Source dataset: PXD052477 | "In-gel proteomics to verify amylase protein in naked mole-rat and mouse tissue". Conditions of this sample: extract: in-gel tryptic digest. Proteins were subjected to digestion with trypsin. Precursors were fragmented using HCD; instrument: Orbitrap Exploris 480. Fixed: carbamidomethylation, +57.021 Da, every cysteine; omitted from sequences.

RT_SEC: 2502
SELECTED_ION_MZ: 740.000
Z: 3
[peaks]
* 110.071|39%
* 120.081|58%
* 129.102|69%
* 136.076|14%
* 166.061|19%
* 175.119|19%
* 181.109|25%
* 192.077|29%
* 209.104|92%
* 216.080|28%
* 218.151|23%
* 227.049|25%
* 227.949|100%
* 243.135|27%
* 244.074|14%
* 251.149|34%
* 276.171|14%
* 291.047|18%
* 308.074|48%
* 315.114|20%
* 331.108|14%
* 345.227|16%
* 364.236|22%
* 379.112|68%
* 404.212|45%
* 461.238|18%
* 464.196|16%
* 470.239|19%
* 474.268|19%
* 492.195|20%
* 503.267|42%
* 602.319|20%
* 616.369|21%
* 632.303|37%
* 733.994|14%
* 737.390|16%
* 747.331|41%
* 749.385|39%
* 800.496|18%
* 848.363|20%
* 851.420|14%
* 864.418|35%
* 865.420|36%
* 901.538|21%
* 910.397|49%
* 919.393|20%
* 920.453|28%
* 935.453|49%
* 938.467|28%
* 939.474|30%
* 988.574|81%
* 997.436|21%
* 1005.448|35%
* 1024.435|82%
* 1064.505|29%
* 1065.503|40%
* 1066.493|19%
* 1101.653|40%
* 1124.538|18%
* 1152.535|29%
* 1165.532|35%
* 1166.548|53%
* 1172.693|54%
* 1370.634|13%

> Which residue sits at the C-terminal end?
That is arginine (R).

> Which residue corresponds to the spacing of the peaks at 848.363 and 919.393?
Difference 71.030, in line with alanine (A) (residue mass 71.037).

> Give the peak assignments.
y1 +R (175.119), y6 (632.303), y7 +D (747.331), y8 +Y (910.397), y9 +N (1024.435), y10 +K (1152.535), y12 +AF (1370.634), y17++ (1005.448), b2 +AH (209.104), b7 (848.363), b8 +A (919.393), a2 (181.109), p-H2O+++ (733.994), H immonium (110.071), F immonium (120.081), Y immonium (136.076)

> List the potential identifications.
AHTDFFEAFKNYDESGSPR
Match confidence: 99%
Probable co-eluting peptide: CM[+15.9949]ALSTAILVGEAK/2 at m/z 740.38, with y2 (218.151), b2 (308.074), b3 (379.112), y4 (404.212), b4 (492.195), y6 (616.369), y9 (901.538), y10 (988.574), y11 (1101.653), y12 (1172.693)